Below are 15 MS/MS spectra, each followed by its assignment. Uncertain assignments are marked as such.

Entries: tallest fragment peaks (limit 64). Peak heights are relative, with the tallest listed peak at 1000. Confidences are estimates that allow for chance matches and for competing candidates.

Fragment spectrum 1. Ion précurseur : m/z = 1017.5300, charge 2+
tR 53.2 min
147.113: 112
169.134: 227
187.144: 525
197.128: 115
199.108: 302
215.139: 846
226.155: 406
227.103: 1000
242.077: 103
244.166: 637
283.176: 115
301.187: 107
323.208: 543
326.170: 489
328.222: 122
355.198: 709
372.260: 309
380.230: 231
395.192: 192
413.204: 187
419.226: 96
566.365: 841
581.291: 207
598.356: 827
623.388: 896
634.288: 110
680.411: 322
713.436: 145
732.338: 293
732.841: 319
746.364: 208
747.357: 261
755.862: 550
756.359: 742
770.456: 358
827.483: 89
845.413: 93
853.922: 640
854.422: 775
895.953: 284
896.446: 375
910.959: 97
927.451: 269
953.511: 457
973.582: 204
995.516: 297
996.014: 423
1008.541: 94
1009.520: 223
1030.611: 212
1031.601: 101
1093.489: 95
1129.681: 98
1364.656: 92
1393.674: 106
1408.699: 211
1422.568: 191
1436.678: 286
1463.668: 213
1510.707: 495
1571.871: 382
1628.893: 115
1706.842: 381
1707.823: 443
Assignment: TLLPVPSFEDVSIPEKPK and a calcium ion in place of two protons (+37.947 Da), position not fixed by the fragments [0.40]
Peaks accounted for: [(147.11, "y1"), (244.17, "y2"), (372.26, "y3"), (598.36, "y5"), (1510.71, "y13"), (755.86, "y13^2"), (1706.84, "y15"), (853.92, "y15^2"), (215.14, "b2"), (328.22, "b3"), (1436.68, "b13"), (895.95, "b16^2"), (226.16, "y2-18"), (747.36, "y13-17^2"), (845.41, "y15-17^2"), (197.13, "b2-18"), (187.14, "a2"), (1408.70, "a13"), (355.20, "int PEK"), (756.36, "y13^2 isotope"), (854.42, "y15^2 isotope")]

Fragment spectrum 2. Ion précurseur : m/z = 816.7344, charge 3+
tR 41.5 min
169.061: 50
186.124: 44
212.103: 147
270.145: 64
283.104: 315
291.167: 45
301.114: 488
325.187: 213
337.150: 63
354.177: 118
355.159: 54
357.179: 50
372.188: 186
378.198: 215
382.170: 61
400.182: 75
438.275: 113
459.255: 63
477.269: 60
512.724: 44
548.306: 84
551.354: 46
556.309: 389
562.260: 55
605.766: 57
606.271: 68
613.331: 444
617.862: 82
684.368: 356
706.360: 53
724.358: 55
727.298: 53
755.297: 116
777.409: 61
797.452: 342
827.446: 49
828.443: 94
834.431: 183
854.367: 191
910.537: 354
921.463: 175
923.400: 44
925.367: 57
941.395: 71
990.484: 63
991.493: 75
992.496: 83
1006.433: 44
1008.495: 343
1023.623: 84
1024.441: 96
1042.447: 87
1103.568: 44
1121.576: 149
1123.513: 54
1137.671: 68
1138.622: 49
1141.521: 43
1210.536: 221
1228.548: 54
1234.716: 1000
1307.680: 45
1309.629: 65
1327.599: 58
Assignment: YEHD[-18.0106]DIVSTVSVLSSGTQAVSGSK [0.40]; alternatively YEHDD[-18.0106]IVSTVSVLSSGTQAVSGSK [0.40]
The fragments leave the site open.
Peaks accounted for under the best match: [(291.17, "y3"), (378.20, "y4"), (477.27, "y5"), (548.31, "y6"), (777.41, "y8"), (834.43, "y9"), (921.46, "y10"), (1008.50, "y11"), (1121.58, "y12"), (1307.68, "y14"), (755.30, "b6"), (854.37, "b7"), (941.40, "b8"), (1042.45, "b9"), (1141.52, "b10"), (1228.55, "b11"), (459.26, "y5-18"), (990.48, "y11-18"), (1103.57, "y12-18"), (1024.44, "b9-18"), (512.72, "b9-18^2"), (1123.51, "b10-18"), (562.26, "b10-18^2"), (1210.54, "b11-18"), (605.77, "b11-18^2"), (606.27, "b11-18^2 isotope"), (991.49, "y11-18 isotope"), (992.50, "y11-18 2nd isotope")]

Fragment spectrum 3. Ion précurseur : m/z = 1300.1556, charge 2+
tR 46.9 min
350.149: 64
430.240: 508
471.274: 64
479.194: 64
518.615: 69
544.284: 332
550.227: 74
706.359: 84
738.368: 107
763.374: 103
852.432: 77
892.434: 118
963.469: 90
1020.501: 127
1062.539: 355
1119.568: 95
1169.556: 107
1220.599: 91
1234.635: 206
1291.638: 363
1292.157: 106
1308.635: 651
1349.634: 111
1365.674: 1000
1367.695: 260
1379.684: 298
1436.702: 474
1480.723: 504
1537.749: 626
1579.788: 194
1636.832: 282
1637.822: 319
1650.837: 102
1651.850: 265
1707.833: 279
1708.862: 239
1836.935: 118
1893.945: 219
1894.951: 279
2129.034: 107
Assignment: KVWYEWAVTAPVC[+57.0215]SAIH[+57.0215]NPTGR [0.40]
Peaks accounted for: [(430.24, "y4"), (544.28, "y5"), (738.37, "y6"), (1169.56, "y10"), (1365.67, "y12"), (1436.70, "y13"), (1537.75, "y14"), (1636.83, "y15"), (1707.83, "y16"), (1893.95, "y17"), (706.36, "b5"), (892.43, "b6"), (963.47, "b7"), (1062.54, "b8"), (1234.64, "b10"), (1291.64, "p-17^2"), (350.15, "int WY"), (479.19, "int WYE"), (550.23, "int YEWA"), (1637.82, "y15 isotope"), (1894.95, "y17 isotope")]

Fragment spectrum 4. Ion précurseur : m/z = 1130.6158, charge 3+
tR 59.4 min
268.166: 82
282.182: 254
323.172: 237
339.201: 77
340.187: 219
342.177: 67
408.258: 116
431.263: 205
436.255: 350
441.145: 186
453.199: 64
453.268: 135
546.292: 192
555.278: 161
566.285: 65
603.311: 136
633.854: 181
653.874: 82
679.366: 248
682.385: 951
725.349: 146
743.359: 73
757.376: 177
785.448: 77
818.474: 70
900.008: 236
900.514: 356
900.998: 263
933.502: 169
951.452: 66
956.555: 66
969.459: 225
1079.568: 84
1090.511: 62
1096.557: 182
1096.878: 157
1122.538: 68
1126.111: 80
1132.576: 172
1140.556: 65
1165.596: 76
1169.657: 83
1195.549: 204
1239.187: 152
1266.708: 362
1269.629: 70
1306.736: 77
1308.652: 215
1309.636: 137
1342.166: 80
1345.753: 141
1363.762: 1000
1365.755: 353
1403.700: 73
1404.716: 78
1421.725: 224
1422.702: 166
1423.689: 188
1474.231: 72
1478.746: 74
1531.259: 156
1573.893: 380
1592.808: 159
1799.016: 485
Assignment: no confident match

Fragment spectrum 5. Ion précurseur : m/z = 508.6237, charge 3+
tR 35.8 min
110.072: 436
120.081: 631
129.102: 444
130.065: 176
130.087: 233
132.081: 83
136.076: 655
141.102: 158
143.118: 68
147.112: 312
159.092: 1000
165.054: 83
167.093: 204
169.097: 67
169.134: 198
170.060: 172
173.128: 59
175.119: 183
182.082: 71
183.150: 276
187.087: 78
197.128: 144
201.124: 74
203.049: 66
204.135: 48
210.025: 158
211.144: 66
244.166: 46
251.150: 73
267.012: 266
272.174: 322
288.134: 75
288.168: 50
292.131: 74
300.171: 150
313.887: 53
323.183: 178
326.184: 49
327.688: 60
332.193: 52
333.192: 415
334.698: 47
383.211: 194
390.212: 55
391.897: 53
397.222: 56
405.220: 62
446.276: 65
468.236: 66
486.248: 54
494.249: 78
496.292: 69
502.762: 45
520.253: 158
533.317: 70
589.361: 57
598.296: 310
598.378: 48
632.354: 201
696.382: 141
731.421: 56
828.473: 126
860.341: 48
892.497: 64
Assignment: PLH[+57.0215]KYPVWLWK [0.60]; alternatively [+57.0215]-PLHKYPVWLWK [0.10]; alternatively PLHK[+57.0215]YPVWLWK [0.05]
The fragments leave the site open.
Peaks accounted for under the best match: [(147.11, "y1"), (333.19, "y2"), (446.28, "y3"), (632.35, "y4"), (731.42, "y5"), (828.47, "y6"), (211.14, "b2"), (405.22, "b3"), (533.32, "b4"), (696.38, "b5"), (397.22, "b6^2"), (892.50, "b7"), (129.10, "y1-18"), (130.09, "y1-17"), (183.15, "a2"), (169.13, "int PV-28"), (197.13, "int PV"), (272.17, "int WL-28"), (300.17, "int WL"), (323.18, "int H[+57.0215]K"), (486.25, "int H[+57.0215]KY"), (496.29, "int PVWL"), (110.07, "Imm-H"), (136.08, "Imm-Y"), (159.09, "Imm-W")]

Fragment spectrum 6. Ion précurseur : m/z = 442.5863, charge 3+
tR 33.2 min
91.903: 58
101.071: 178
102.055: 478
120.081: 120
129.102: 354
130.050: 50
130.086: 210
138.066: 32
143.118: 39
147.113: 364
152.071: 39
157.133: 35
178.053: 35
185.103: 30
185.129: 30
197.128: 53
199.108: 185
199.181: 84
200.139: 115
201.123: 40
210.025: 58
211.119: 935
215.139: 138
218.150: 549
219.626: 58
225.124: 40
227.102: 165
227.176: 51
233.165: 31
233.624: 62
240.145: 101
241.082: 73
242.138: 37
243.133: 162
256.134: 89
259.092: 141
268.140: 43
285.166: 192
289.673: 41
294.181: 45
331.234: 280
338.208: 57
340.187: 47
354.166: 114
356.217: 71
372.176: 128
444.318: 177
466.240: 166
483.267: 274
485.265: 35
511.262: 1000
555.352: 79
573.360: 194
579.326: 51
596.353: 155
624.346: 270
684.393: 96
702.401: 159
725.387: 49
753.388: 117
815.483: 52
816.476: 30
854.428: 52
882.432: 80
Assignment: [+57.0215]-ARPELEELLAK [0.70]
Peaks accounted for: [(147.11, "y1"), (218.15, "y2"), (331.23, "y3"), (444.32, "y4"), (573.36, "y5"), (702.40, "y6"), (815.48, "y7"), (285.17, "b2"), (511.26, "b4"), (256.13, "b4^2"), (624.35, "b5"), (753.39, "b6"), (882.43, "b7"), (129.10, "y1-18"), (130.09, "y1-17"), (200.14, "y2-18"), (201.12, "y2-17"), (555.35, "y5-18"), (684.39, "y6-18"), (268.14, "b2-17"), (101.07, "a1"), (483.27, "a4"), (596.35, "a5"), (157.13, "int LA-28"), (185.13, "int LA"), (199.11, "int PE-28"), (199.18, "int LL-28"), (215.14, "int EL-28"), (225.12, "int EL-18"), (227.10, "int PE"), (227.18, "int LL"), (241.08, "int EE-18"), (243.13, "int EL"), (259.09, "int EE"), (338.21, "int ELL-18"), (340.19, "int PEL"), (354.17, "int ELE-18"), (356.22, "int ELL"), (372.18, "int ELE"), (102.06, "Imm-E")]

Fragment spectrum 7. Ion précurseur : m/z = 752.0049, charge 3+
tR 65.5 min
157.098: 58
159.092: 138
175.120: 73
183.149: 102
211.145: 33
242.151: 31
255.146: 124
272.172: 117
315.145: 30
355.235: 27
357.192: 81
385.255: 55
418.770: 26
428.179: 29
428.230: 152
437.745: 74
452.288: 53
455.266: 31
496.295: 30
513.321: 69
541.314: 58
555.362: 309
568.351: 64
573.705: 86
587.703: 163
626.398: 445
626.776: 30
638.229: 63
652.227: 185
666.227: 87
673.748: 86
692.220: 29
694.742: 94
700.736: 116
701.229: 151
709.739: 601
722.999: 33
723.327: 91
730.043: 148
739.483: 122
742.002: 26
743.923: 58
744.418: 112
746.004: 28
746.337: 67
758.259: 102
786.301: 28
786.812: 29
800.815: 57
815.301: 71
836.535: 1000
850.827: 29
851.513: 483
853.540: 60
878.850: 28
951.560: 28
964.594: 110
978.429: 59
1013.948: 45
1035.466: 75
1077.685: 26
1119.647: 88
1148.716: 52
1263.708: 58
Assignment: SPNEEYTWEEDPLAGIIPR with a calcium ion in place of two protons (+37.947 Da); the site is not settled [0.90]
Peaks accounted for: [(175.12, "y1"), (272.17, "y2"), (385.26, "y3"), (555.36, "y5"), (626.40, "y6"), (739.48, "y7"), (836.54, "y8"), (418.77, "y8^2"), (951.56, "y9"), (978.43, "y16^2"), (1035.47, "y17^2"), (428.18, "b4"), (255.15, "y2-17"), (157.10, "a2"), (746.00, "p-18^3"), (746.34, "p-17^3"), (242.15, "int LAG"), (355.24, "int LAGI"), (452.29, "int PLAGI"), (159.09, "Imm-W")]

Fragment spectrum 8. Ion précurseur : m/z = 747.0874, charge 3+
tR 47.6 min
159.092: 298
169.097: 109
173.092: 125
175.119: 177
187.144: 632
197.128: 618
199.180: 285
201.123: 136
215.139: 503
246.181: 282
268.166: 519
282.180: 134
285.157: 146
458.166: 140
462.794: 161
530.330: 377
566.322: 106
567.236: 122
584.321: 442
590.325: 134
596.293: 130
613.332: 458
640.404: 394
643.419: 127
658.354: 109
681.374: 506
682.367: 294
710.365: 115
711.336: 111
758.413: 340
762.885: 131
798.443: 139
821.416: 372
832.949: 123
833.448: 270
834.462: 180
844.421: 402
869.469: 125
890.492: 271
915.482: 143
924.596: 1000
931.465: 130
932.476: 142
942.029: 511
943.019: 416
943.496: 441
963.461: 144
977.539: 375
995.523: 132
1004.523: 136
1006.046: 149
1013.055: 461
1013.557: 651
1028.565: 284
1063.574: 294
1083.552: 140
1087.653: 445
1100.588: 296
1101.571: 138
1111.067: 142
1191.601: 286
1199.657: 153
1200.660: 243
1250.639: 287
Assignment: ITAASQEH[+15.9949]GLKYPALIGNLVK [0.65]
Peaks accounted for: [(246.18, "y2"), (530.33, "y5"), (643.42, "y6"), (924.60, "y9"), (462.79, "y9^2"), (1087.65, "y10"), (834.46, "y15^2"), (942.03, "y17^2"), (977.54, "y18^2"), (1013.06, "y19^2"), (1063.57, "y20^2"), (215.14, "b2"), (197.13, "b2-18"), (268.17, "b3-18"), (932.48, "b18-17^2"), (187.14, "a2"), (282.18, "int PAL"), (285.16, "int IGN"), (1013.56, "y19^2 isotope")]

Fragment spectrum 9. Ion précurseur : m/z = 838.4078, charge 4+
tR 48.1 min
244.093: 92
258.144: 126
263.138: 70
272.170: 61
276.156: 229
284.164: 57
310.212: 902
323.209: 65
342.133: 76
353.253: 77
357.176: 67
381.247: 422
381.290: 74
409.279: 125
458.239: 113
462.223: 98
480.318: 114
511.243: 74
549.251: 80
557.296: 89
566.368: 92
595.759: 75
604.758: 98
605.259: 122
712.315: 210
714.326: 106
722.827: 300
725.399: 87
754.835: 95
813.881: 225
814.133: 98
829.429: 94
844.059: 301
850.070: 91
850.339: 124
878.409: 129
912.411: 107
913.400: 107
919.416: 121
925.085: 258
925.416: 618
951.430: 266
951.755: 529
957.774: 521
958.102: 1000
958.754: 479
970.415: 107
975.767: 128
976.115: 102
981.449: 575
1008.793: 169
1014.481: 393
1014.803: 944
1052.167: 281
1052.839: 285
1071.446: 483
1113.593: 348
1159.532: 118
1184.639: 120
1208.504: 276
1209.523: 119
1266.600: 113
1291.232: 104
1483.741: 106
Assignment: VPLVAPEDLRDDIIEN[-17.0265]APTTHTEEYSGEEK [0.30]
Peaks accounted for: [(276.16, "y2"), (462.22, "y4"), (549.25, "y5"), (712.32, "y6"), (970.42, "y8"), (1071.45, "y9"), (1208.50, "y10"), (604.76, "y10^2"), (844.06, "y22^3"), (925.42, "y24^3"), (957.77, "y25^3"), (981.45, "y26^3"), (1014.48, "y27^3"), (1052.17, "y28^3"), (310.21, "b3"), (409.28, "b4"), (480.32, "b5"), (258.14, "y2-18"), (595.76, "y10-18^2"), (342.13, "int PED"), (605.26, "y10^2 isotope"), (958.10, "y25^3 isotope")]

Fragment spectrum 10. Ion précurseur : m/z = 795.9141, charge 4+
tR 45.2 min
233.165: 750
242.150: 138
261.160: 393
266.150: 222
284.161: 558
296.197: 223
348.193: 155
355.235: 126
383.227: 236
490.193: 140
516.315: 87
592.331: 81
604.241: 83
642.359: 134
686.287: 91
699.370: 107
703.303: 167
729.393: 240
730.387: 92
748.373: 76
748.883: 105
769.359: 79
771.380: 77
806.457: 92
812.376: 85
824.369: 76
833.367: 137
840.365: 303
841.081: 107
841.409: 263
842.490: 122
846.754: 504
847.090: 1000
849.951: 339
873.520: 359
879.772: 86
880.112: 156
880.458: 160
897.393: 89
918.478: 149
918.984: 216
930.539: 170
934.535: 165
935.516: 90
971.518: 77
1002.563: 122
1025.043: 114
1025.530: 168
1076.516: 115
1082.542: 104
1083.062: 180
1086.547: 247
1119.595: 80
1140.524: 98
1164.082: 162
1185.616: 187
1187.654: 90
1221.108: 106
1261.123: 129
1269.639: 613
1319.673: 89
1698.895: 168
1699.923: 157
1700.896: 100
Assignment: FLSPVVPNYDNVHPNYH[+57.0215]KEPFLQQLK [0.40]; alternatively FLSPVVPNYDNVHPNYHK[+57.0215]EPFLQQLK [0.30]
The fragments leave the site open.
Peaks accounted for under the best match: [(516.32, "y4"), (873.52, "y7"), (1002.56, "y8"), (1698.90, "y13"), (849.95, "y13^2"), (918.48, "y14^2"), (1025.04, "y16^2"), (1082.54, "y17^2"), (1164.08, "y18^2"), (1221.11, "y19^2"), (1269.64, "y20^2"), (846.75, "y20^3"), (879.77, "y21^3"), (261.16, "b2"), (348.19, "b3"), (1261.12, "y20-17^2"), (233.17, "a2"), (266.15, "int SPV-18"), (284.16, "int SPV"), (296.20, "int PVV"), (383.23, "int SPVV"), (490.19, "int PNYD"), (604.24, "int PNYDN"), (703.30, "int PNYDNV"), (847.09, "y20^3 isotope"), (880.11, "y21^3 isotope"), (918.98, "y14^2 isotope")]

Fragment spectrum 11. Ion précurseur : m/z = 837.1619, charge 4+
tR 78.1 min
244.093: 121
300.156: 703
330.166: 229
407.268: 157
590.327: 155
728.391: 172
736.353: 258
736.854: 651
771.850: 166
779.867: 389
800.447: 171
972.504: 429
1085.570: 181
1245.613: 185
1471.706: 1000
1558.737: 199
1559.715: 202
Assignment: ADIIVSELLGSFADNELSPEC[+57.0215]LD[+57.0215]GAQHFLK [0.25]; alternatively ADIIVSELLGSFADNELSPEC[+57.0215]LDGAQH[+57.0215]FLK [0.15]
The fragments leave the site open.
Peaks accounted for under the best match: [(407.27, "y3"), (800.45, "y7"), (972.50, "y8"), (1085.57, "y9"), (1245.61, "y10"), (1471.71, "y12"), (736.35, "y12^2"), (1558.74, "y13"), (779.87, "y13^2"), (300.16, "b3"), (728.39, "b7"), (244.09, "int NE"), (330.17, "int SEL")]

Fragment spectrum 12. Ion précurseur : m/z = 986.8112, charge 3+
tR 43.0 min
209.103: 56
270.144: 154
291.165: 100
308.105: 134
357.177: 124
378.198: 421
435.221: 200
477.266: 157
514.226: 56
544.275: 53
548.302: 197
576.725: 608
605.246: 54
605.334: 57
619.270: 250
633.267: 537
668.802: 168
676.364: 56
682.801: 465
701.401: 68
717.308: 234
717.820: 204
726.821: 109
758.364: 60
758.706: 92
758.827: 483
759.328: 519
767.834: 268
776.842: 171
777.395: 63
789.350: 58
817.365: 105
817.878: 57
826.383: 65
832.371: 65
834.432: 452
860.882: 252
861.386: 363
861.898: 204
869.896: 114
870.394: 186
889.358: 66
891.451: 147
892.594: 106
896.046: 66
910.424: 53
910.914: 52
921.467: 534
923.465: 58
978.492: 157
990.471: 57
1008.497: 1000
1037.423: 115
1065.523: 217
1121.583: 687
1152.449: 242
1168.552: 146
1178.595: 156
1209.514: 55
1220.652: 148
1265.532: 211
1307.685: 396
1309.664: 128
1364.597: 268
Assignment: FC[+57.0215]KYEH[+57.0215]DDIVSTVSVLSSGTQAVSGSK [0.30]; alternatively FC[+57.0215]K[+57.0215]YEHDDIVSTVSVLSSGTQAVSGSK [0.20]; alternatively FC[+57.0215]KYE[+57.0215]HDDIVSTVSVLSSGTQAVSGSK [0.10]; alternatively FC[+57.0215]KYEHD[+57.0215]DIVSTVSVLSSGTQAVSGSK [0.10]
The fragments leave the site open.
Peaks accounted for under the best match: [(291.17, "y3"), (378.20, "y4"), (477.27, "y5"), (548.30, "y6"), (676.36, "y7"), (834.43, "y9"), (921.47, "y10"), (1008.50, "y11"), (1121.58, "y12"), (1220.65, "y13"), (1307.69, "y14"), (308.11, "b2"), (1037.42, "b7"), (1152.45, "b8"), (576.73, "b8^2"), (1265.53, "b9"), (633.27, "b9^2"), (1364.60, "b10"), (682.80, "b10^2"), (776.84, "b12^2"), (826.38, "b13^2"), (869.90, "b14^2"), (717.31, "b11-18^2"), (767.83, "b12-18^2"), (817.37, "b13-18^2"), (860.88, "b14-18^2"), (861.39, "b14-17^2"), (910.42, "b15-18^2"), (910.91, "b15-17^2"), (870.39, "b14^2 isotope")]

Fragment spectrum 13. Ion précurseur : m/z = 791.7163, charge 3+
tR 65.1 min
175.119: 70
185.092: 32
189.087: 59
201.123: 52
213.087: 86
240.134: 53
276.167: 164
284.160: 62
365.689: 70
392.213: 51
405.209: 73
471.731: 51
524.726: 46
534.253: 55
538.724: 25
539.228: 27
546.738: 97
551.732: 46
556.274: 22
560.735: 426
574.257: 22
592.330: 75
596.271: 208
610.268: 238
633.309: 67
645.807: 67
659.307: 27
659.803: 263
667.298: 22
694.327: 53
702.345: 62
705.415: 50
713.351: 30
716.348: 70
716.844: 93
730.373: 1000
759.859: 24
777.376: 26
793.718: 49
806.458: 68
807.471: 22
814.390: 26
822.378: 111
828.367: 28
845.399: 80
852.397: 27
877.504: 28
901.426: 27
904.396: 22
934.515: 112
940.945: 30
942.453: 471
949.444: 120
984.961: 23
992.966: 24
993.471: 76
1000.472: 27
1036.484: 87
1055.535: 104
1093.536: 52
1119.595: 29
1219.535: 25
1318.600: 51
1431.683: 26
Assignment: TSLSSPPWPEVVLPDPVEETR, carrying a calcium ion in place of two protons (+37.947 Da) at an undetermined site [0.90]
Peaks accounted for: [(175.12, "y1"), (276.17, "y2"), (405.21, "y3"), (534.25, "y4"), (730.37, "y6"), (365.69, "y6^2"), (845.40, "y7"), (942.45, "y8"), (471.73, "y8^2"), (1055.54, "y9"), (852.40, "y14^2"), (949.44, "y16^2"), (992.97, "y17^2"), (1036.48, "y18^2"), (189.09, "b2"), (1219.54, "b11"), (1318.60, "b12"), (1431.68, "b13"), (713.35, "y6-17"), (828.37, "y7-17"), (940.95, "y16-17^2"), (284.16, "b3-18"), (185.09, "int SP"), (201.12, "int SL"), (213.09, "int PD"), (667.30, "int PDPVEE")]

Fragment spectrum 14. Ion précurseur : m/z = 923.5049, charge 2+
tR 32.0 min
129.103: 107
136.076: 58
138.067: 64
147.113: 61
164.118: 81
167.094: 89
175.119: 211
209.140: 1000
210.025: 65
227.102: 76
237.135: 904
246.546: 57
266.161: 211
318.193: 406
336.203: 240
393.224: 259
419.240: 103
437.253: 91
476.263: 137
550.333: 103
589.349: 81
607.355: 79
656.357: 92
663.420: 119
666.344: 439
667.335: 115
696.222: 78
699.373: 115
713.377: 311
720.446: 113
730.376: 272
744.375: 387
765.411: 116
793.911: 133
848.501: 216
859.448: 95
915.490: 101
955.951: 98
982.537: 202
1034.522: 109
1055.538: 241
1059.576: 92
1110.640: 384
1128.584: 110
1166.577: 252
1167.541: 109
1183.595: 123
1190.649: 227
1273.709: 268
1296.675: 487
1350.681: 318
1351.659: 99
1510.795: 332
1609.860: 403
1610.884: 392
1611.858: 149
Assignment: HVVTLLQVQD[+57.0215]C[+57.0215]HVLK [0.65]
Peaks accounted for: [(147.11, "y1"), (656.36, "y5"), (1055.54, "y8"), (1183.60, "y9"), (1296.68, "y10"), (1510.80, "y12"), (1609.86, "y13"), (237.14, "b2"), (336.20, "b3"), (437.25, "b4"), (550.33, "b5"), (663.42, "b6"), (1190.65, "b10"), (1350.68, "b11"), (744.38, "b12^2"), (793.91, "b13^2"), (129.10, "y1-18"), (1166.58, "y9-17"), (318.19, "b3-18"), (419.24, "b4-18"), (667.34, "b11-17^2"), (209.14, "a2")]

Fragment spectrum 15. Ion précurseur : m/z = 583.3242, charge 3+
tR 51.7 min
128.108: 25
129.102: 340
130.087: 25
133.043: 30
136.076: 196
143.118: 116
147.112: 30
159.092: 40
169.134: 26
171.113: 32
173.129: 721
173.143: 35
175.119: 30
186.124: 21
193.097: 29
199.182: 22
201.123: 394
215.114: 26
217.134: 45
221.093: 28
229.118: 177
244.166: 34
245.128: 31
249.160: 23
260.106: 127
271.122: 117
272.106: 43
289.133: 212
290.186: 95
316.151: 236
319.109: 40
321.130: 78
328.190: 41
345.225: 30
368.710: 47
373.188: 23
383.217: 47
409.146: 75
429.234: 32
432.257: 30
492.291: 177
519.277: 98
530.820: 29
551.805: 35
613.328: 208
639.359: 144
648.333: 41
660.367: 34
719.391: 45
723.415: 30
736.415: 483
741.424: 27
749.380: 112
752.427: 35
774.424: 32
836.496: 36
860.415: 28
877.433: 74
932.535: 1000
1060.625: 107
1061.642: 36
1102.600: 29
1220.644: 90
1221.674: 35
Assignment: unassigned

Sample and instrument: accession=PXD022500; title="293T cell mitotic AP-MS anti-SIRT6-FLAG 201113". Organism: Homo sapiens. Recorded for this sample: strain: HEK293T; material: cells; treatment: paclitaxel (mitotic arrest); time: mitosis; medium: DMEM with 10% fetal bovine serum; extract: anti-FLAG immunoprecipitation, in-gel digest. Enzyme: trypsin. Data were collected with HCD fragmentation on Q Exactive HF.